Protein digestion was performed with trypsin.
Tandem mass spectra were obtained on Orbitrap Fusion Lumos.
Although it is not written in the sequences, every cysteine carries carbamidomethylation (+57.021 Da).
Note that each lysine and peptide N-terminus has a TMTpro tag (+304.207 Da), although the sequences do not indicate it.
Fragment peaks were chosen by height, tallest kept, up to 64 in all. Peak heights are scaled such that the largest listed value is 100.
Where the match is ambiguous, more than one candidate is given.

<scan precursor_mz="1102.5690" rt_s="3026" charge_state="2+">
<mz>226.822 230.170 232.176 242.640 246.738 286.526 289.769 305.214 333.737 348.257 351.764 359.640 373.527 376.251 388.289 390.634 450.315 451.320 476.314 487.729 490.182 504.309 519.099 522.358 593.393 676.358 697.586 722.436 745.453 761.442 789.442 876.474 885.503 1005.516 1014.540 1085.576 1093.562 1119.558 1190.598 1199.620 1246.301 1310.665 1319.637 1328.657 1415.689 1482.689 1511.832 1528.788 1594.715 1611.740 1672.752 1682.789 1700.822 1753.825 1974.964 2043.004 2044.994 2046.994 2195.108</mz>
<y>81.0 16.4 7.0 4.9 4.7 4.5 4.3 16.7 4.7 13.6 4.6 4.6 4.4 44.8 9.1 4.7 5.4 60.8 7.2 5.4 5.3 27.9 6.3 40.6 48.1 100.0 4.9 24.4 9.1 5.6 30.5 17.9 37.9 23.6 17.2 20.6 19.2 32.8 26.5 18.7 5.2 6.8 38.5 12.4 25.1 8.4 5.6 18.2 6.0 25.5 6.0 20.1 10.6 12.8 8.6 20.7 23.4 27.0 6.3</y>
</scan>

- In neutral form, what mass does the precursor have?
  The calculation (m/z − 1.00728) × 2 returns 2203.123 Da.

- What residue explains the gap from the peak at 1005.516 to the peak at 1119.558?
  A residue mass of 114.043, that of asparagine (N), matches the observed gap of 114.042.

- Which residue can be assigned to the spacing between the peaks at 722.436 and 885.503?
  Difference 163.067, in line with tyrosine (Y) (residue mass 163.063).

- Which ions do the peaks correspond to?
  451.320 is y1 +K; 522.358 is y2 +A; 593.393 is y3 +A; 722.436 is y4 +E; 885.503 is y5 +Y; 1014.540 is y6 +E; 1085.576 is y7 +A; 1199.620 is y8 +N; 1328.657 is y9 +E; 1415.689 is y10 +S; 1528.788 is y11 +I; 1700.822 is y13 +GD; 376.251 is b1 +A; 504.309 is b2 +Q; 676.358 is b4 +GD; 789.442 is b5 +I; 876.474 is b6 +S; 1005.516 is b7 +E; 1119.558 is b8 +N; 1190.598 is b9 +A; 1319.637 is b10 +E; 1482.689 is b11 +Y; 1611.740 is b12 +E; 1682.789 is b13 +A; 1753.825 is b14 +A; 1310.665 is y9-H2O; 1594.715 is b12-NH3; 348.257 is a1; 476.314 is a2; 761.442 is a5; 1093.562 is parent-H2O++; 305.214 is whole tag

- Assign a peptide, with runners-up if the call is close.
  * AQGDISENAEYEAAK, high